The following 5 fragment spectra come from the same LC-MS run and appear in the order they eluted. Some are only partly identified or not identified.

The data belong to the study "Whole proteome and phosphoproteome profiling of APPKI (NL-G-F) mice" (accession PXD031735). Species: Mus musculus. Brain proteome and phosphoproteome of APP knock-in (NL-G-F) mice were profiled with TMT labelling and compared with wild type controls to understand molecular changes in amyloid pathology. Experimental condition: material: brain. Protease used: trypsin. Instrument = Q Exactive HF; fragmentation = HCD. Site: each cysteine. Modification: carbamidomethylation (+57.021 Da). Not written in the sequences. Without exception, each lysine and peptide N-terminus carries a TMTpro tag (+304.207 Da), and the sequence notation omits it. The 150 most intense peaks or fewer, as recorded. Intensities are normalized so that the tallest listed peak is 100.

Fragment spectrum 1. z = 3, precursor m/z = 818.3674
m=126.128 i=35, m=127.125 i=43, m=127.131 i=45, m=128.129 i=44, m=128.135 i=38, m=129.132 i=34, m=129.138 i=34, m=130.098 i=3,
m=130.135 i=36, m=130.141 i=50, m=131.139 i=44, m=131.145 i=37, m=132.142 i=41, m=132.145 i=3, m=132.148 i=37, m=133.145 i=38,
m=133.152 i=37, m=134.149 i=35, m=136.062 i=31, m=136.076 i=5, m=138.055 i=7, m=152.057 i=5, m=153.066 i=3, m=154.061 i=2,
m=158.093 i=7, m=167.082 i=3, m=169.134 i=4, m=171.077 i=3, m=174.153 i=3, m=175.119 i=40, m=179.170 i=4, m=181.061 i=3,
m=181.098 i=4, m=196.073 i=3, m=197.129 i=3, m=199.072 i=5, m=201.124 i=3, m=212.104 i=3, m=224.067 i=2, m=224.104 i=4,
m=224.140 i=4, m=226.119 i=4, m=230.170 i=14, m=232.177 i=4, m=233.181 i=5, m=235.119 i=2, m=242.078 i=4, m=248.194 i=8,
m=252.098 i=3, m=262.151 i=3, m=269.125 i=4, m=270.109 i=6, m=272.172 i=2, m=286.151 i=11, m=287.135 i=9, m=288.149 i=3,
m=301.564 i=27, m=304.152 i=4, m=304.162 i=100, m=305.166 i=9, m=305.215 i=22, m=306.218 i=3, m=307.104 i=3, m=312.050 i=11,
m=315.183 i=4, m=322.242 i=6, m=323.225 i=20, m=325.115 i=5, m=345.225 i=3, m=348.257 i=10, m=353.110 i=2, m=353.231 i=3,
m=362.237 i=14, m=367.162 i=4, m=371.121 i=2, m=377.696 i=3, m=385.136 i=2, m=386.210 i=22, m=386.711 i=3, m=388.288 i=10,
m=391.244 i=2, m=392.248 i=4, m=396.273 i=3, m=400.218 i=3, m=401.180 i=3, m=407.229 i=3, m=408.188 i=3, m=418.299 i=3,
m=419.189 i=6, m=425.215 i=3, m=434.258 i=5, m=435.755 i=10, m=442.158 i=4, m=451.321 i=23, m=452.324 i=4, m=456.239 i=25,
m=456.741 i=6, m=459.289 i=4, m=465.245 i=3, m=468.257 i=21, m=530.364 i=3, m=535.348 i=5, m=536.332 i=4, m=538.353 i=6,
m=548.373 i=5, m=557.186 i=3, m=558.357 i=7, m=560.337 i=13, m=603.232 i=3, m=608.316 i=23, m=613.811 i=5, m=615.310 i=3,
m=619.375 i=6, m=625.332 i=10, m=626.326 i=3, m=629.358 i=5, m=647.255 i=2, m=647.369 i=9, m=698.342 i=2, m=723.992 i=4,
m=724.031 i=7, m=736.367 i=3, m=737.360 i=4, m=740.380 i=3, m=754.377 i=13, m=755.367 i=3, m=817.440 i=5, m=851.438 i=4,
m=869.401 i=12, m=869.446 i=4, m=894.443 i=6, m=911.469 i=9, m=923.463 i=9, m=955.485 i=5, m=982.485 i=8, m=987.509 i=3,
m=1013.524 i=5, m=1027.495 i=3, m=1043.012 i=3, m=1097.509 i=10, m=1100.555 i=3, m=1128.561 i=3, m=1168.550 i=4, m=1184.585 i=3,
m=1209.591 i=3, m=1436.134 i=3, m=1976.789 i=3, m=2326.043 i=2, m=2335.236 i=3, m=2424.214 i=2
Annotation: y2 (304.162); tag reporter (130.141); tag reporter (127.131); tag reporter (131.139); tag reporter (128.129); tag reporter (127.125); tag reporter (132.142); y1 (175.119); tag reporter (128.135); tag reporter (133.145); tag reporter (133.152); tag reporter (131.145); tag reporter (132.148); tag reporter (130.135); tag reporter (126.128); tag reporter (134.149); tag reporter (129.132); tag reporter (129.138); y8-H3PO4++ (456.239); y6++ (386.210); intact tag (305.215); PVRD internal (468.257); b1 (362.237); b3 (560.337); y2-H2O (286.151); y8-H3PO4 (911.469); b4 (647.369); y2 isotope (305.166); y2-NH3 (287.135); y1-NH3 (158.093); y8-H3PO4++ isotope (456.741); a4 (619.375); y3 (419.189); b4-H2O (629.358); y11-H3PO4++ (613.811); b2 (459.289); y6++ isotope (386.711); y4++ (288.149); intact tag isotope (306.218); y17-H2O (1976.789); tag reporter (132.145); PVR internal (353.231); y6-NH3++ (377.696); y3-H2O (401.180)
First choice: GPTSTS[+79.9663]VDSIDGT[+79.9663]PVRDER
Reliability: 0.40
Competing matches: GPTST[+79.9663]SVDSIDGT[+79.9663]PVRDER (0.40); GPTS[+79.9663]TSVDSIDGT[+79.9663]PVRDER (0.10)
The peaks do not settle the modification site.
Precursor neutral mass: 2452.080 Da

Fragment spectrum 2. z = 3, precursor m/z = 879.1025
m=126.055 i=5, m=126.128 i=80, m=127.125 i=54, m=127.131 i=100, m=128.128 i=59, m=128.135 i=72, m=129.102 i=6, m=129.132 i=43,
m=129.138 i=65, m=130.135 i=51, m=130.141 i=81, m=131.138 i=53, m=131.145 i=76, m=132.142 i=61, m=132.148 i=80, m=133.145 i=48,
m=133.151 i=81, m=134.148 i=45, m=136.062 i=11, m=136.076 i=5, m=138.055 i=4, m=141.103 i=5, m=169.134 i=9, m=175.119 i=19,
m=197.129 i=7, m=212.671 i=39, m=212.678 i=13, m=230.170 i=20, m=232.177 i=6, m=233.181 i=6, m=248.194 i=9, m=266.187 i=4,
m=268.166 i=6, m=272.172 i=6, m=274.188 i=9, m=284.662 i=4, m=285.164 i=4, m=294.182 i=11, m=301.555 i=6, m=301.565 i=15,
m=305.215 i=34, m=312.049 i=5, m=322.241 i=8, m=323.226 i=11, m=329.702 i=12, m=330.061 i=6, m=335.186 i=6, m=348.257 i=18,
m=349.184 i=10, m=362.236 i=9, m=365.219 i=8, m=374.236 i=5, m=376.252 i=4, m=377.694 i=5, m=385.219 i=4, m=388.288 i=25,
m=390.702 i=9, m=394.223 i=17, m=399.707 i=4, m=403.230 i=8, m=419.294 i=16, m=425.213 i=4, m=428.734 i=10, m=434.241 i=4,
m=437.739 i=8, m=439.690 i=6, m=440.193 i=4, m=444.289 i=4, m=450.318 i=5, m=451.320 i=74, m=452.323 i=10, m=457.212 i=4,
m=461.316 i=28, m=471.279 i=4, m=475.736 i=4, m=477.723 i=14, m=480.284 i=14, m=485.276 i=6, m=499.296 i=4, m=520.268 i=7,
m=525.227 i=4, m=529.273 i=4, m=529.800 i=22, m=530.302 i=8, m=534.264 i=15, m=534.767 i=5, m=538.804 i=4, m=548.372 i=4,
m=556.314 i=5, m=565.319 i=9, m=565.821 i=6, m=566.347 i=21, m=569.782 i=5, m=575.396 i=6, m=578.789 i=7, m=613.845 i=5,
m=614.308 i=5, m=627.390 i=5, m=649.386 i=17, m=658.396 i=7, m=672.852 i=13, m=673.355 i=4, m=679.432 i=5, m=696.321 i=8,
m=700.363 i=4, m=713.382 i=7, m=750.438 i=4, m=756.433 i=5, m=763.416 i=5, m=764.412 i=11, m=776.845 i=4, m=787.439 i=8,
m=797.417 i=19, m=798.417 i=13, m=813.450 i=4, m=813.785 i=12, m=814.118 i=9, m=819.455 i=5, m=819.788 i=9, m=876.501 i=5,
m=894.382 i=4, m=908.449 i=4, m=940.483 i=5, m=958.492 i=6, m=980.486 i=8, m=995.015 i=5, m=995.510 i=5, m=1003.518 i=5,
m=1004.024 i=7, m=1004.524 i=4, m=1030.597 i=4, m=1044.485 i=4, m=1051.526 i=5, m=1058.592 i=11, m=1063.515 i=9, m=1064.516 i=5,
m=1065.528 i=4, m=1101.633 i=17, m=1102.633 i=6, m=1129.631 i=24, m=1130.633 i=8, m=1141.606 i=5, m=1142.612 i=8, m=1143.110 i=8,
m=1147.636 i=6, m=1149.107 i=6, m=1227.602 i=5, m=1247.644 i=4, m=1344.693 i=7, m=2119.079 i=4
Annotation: tag reporter (127.131); tag reporter (130.141); tag reporter (133.151); tag reporter (132.148); tag reporter (126.128); tag reporter (131.145); y1 (451.320); tag reporter (128.135); tag reporter (129.138); tag reporter (132.142); tag reporter (128.128); tag reporter (127.125); tag reporter (131.138); tag reporter (130.135); tag reporter (133.145); tag reporter (134.148); tag reporter (129.132); intact tag (305.215); b1 (461.316); b8-H3PO4 (1129.631); b7-H3PO4++ (529.800); y2 (566.347); b4-H3PO4++ (394.223); y3-CH4SO (649.386); b6-H2O++ (534.264); b5-H2O++ (477.723); b3-H3PO4++ (329.702); PPV internal (294.182); y4-CH4SO (764.412); b7-H3PO4 (1058.592); y1 isotope (452.323); b8-H3PO4++ (565.319); y6-CH4SO (980.486); b7-H3PO4++ isotope (530.302); b4-H3PO4 (787.439); APPV internal (365.219); b5-H3PO4++ (437.739); b8-H3PO4 isotope (1130.633); y10-CH4SO (1344.693); b7++ (578.789); b3-H3PO4 (658.396); y3 (713.382); b8-H3PO4++ isotope (565.821); PVA internal (268.166); b7-H2O++ (569.782); b9-H3PO4++ (613.845); b8++ (614.308); y7-CH4SO (1051.526); b8 (1227.602); b6-H2O++ isotope (534.767); y9-CH4SO (1247.644); y6 (1044.485)
First choice: RQS[+79.9663]ESIAAPPVASEDM[+15.9949]DK
Reliability: 0.98
Explained intensity: 67%
Precursor neutral mass: 2634.286 Da

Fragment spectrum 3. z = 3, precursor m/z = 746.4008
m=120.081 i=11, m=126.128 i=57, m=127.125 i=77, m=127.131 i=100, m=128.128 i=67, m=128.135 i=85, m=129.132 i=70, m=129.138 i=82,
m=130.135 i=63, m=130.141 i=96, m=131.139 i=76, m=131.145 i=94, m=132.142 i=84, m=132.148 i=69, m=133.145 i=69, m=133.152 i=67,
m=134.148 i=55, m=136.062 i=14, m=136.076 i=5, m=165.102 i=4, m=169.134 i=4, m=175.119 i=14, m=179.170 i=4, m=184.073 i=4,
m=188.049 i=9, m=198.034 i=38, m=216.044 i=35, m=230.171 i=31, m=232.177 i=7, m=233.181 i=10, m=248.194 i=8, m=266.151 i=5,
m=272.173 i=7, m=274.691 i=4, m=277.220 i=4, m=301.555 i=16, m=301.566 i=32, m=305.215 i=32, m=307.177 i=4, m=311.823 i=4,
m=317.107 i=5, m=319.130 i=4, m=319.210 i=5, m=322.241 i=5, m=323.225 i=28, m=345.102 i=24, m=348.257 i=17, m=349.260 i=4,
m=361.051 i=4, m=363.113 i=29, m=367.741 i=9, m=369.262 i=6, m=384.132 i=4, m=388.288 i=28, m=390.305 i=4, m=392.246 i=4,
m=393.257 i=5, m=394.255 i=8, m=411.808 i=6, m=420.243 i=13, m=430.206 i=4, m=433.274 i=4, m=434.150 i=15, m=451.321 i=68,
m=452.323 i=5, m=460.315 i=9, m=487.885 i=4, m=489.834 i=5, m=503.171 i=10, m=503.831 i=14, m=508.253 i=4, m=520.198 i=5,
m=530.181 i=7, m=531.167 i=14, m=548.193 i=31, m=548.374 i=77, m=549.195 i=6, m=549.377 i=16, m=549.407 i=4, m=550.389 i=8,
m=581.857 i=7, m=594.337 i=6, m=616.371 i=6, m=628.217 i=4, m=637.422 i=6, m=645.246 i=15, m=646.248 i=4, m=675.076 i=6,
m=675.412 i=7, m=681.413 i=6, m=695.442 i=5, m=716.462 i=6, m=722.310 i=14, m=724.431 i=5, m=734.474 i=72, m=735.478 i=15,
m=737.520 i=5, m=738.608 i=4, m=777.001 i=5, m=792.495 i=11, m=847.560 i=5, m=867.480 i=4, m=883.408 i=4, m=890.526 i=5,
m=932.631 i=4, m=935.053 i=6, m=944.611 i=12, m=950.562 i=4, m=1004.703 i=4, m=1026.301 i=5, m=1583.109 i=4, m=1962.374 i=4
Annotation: tag reporter (127.131); tag reporter (130.141); tag reporter (131.145); tag reporter (128.135); tag reporter (132.142); tag reporter (129.138); tag reporter (127.125); y2 (548.374); tag reporter (131.139); tag reporter (129.132); tag reporter (132.148); tag reporter (133.145); y1 (451.321); tag reporter (128.128); tag reporter (133.152); tag reporter (130.135); tag reporter (126.128); tag reporter (134.148); intact tag (305.215); y2 isotope (549.377); b4-H3PO4++ (503.831); y4 (792.495); F immonium (120.081); b3-H3PO4++ (460.315); b1++ (369.262); y1 isotope (452.323); b1 (737.520); y3 (695.442); y2++ (274.691)
First choice: KIS[+79.9663]SSSS[+79.9663]PFPK
Reliability: 0.65
Competing matches: KIS[+79.9663]SS[+79.9663]SSPFPK (0.15); KIS[+79.9663]SSS[+79.9663]SPFPK (0.10)
The peaks do not settle the modification site.
Precursor neutral mass: 2236.181 Da

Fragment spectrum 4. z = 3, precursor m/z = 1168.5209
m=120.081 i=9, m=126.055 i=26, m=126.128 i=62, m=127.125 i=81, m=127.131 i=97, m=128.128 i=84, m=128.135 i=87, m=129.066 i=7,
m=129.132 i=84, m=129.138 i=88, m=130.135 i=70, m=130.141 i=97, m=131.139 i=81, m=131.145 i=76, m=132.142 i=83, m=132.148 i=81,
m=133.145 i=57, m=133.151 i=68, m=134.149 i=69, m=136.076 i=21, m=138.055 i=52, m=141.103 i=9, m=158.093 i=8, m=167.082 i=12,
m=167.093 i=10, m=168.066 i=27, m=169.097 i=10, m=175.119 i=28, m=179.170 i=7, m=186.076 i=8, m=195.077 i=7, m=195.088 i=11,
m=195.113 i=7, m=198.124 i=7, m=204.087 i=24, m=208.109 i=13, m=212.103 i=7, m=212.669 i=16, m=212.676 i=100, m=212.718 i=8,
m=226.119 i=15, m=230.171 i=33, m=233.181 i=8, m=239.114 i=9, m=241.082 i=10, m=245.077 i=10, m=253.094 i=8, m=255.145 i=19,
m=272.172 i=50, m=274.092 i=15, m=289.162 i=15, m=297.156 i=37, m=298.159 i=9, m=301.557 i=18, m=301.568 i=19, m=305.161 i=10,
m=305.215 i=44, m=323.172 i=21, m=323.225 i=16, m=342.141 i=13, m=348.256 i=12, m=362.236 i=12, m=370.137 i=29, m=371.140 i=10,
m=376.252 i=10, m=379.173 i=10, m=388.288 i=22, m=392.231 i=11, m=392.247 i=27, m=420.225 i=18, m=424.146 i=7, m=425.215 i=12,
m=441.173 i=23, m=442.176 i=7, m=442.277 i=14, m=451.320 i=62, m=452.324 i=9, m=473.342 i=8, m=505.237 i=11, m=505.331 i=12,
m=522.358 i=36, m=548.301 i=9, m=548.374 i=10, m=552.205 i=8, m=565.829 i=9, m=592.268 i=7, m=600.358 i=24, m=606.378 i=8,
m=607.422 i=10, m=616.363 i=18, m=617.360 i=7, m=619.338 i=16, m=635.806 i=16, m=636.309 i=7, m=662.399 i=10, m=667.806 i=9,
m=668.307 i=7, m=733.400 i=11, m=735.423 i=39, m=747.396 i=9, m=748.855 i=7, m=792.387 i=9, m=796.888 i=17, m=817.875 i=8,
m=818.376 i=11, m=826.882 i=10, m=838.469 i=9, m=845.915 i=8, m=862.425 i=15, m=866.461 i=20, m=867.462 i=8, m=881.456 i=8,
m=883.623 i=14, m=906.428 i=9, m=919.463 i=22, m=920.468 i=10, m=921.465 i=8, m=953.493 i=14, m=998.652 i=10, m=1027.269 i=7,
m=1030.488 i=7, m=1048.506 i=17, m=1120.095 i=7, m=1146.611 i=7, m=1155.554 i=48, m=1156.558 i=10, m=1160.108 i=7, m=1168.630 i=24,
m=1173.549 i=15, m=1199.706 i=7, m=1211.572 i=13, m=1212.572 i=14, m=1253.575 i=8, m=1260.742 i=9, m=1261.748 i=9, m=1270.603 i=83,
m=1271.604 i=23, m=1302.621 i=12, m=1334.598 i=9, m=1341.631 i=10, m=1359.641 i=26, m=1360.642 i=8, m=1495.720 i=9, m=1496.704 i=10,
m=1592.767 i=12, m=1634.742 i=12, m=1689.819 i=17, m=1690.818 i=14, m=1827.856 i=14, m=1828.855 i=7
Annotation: tag reporter (130.141); tag reporter (127.131); tag reporter (129.138); tag reporter (128.135); tag reporter (129.132); tag reporter (128.128); y12-CH4SO (1270.603); tag reporter (132.142); tag reporter (132.148); tag reporter (131.139); tag reporter (127.125); tag reporter (131.145); tag reporter (130.135); tag reporter (134.149); tag reporter (133.151); tag reporter (126.128); tag reporter (133.145); b8 (1155.554); intact tag (305.215); b4 (735.423); y1 (175.119); b1 (392.247); b10 (1359.641); y12-CH4SO isotope (1271.604); b5 (866.461); y16-CH4SO (1689.819); y12-CH4SO++ (635.806); y11-CH4SO (1173.549); y2 (289.162); b6 (953.493); y16-CH4SO isotope (1690.818); b2 (505.331); y15-CH4SO (1592.767); b9 (1302.621); y4 (505.237); b13-H3PO4++ (826.882); b11 (1496.704); b8 isotope (1156.558); b10-H2O (1341.631); y12++ (667.806); a5 (838.469); y8 (906.428); y12 (1334.598); F immonium (120.081); y7 (792.387); y14-CH4SO (1495.720); b3 (606.378); b5 isotope (867.462); y1-NH3 (158.093); b10 isotope (1360.642); y12-CH4SO++ isotope (636.309); y12++ isotope (668.307); b11++ (748.855); y5 (592.268)
First choice: SLTEMSSDFGHSS[+79.9663]PPPQPPSM[+15.9949]NSLSSENR
Reliability: 0.70
Competing matches: SLTEMSSDFGHS[+79.9663]SPPPQPPSM[+15.9949]NSLSSENR (0.25)
The peaks do not settle the modification site.
Precursor neutral mass: 3502.541 Da

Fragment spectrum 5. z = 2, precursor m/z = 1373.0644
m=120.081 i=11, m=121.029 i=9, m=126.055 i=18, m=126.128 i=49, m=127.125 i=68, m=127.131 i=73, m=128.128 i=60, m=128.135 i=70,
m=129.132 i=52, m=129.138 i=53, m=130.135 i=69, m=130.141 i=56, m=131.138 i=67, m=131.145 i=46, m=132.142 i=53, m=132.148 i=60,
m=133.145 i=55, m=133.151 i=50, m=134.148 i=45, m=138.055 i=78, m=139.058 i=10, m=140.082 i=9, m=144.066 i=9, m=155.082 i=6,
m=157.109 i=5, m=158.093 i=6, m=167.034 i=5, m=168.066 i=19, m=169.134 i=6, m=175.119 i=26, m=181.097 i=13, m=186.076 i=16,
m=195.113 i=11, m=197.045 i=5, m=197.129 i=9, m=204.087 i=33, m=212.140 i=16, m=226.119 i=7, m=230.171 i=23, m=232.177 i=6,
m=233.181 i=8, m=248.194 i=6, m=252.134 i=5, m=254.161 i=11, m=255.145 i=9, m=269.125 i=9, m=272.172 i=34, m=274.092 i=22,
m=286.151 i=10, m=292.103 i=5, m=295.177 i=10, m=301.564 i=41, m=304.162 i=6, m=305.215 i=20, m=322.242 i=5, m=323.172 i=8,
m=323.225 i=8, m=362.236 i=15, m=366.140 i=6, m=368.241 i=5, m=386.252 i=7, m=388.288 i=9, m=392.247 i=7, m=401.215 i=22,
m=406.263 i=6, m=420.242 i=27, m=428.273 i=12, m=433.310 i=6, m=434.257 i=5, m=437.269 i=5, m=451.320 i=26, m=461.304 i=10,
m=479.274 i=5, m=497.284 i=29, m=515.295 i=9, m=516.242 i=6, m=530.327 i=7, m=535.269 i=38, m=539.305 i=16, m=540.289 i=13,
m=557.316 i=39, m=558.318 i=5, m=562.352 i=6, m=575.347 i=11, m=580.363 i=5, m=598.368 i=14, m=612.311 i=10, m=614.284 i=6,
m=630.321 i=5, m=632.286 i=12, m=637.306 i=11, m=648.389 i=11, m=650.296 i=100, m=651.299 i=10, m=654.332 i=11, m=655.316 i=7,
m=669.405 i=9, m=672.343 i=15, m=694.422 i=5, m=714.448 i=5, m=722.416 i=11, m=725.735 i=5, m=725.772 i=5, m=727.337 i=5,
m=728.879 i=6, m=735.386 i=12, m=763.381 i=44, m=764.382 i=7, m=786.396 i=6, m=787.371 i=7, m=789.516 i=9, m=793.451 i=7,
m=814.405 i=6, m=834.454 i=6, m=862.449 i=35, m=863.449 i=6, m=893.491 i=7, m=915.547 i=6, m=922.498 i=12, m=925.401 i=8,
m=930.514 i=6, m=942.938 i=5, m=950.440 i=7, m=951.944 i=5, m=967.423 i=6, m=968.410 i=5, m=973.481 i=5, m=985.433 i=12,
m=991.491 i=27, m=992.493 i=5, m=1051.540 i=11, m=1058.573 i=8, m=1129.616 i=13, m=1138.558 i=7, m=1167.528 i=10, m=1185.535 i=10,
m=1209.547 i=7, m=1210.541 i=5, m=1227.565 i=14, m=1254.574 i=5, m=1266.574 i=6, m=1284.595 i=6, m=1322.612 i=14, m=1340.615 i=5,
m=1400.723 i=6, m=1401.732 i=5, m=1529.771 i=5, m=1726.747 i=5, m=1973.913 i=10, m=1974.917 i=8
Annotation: b3 (650.296); tag reporter (127.131); tag reporter (128.135); tag reporter (130.135); tag reporter (127.125); tag reporter (131.138); tag reporter (128.128); tag reporter (132.148); tag reporter (130.141); tag reporter (133.145); tag reporter (129.138); tag reporter (132.142); tag reporter (129.132); tag reporter (133.151); tag reporter (126.128); tag reporter (131.145); tag reporter (134.148); b4 (763.381); y4 (557.316); b2 (535.269); b5 (862.449); y2 (272.172); b1 (420.242); b6 (991.491); y1 (175.119); intact tag (305.215); y4-H2O (539.305); y5 (672.343); b9-H3PO4 (1322.612); y10-H3PO4 (1227.565); y4-NH3 (540.289); y3 (428.273); a4 (735.386); y8-H3PO4 (985.433); b3-H2O (632.286); F immonium (120.081); y5-H2O (654.332); y2-H2O (254.161); b3 isotope (651.299); y2-NH3 (255.145); y5-NH3 (655.316); b7 (1138.558); a1 (392.247); b4 isotope (764.382); y6 (787.371); y1-NH3 (158.093); a5 (834.454); y10-H3PO4++ (614.284); b5 isotope (863.449); y1-H2O (157.109); b6 isotope (992.493); y4 isotope (558.318); b6-H2O (973.481)
First choice: DDDLVEFS[+79.9663]DLES[+79.9663]EDDERPR
Reliability: 0.99
Explained intensity: 62%
Precursor neutral mass: 2744.114 Da